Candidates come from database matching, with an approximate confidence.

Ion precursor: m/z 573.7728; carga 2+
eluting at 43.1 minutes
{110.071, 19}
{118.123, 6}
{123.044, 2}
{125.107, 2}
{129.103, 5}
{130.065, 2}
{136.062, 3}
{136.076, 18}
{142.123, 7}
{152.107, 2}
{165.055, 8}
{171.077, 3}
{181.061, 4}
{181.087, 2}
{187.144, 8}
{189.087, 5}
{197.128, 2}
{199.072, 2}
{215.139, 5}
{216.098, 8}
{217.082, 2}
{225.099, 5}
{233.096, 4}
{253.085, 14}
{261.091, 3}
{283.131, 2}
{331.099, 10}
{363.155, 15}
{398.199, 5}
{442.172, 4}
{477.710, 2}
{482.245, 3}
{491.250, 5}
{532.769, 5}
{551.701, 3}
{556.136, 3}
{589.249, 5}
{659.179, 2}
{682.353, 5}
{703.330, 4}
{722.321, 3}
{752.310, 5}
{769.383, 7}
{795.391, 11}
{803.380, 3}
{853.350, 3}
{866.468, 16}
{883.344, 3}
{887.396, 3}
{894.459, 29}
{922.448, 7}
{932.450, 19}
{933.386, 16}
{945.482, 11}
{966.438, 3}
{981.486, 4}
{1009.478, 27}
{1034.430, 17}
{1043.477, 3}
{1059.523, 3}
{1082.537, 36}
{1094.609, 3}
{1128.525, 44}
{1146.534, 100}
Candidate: HSVREWVSM[+15.9949]
Probability correct: 0.99
Molecular formula: C49H75N15O15S; Monoisotopic mass: 1145.5288 Da; Mass error: +2.0 ppm; Source protein: DNA replication licensing factor MCM2 (MCM2, P49736); Observed mass: 1145.531 Da; Order not fixed by the main ion series: V3-W6
Labelled peaks:
110.071: Imm-H
189.087: y2-CH4SO
225.099: b2
253.085: y2
398.199: b6++
482.245: b8-H2O++
491.250: b8++
795.391: b6
866.468: a7
894.459: b7
922.448: y7
945.482: y8-CH4SO
981.486: b8
1009.478: y8
1146.534: prec
Probably co-isolated: LTDDEKTYY [z=2] - b2 215.139, y5 703.330, b7 803.380, y7 933.386, b8 966.438, y8 1034.430

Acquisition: Organism(s): Homo sapiens. Conditions of this sample: material: primary tumor tissue (rectum); clinical group: rectum adenocarcinoma; extract: HLA class I peptides (W6/32 immunoprecipitation). Enzyme: none (no digestion step). Mass spectrometer used: Orbitrap Ascend.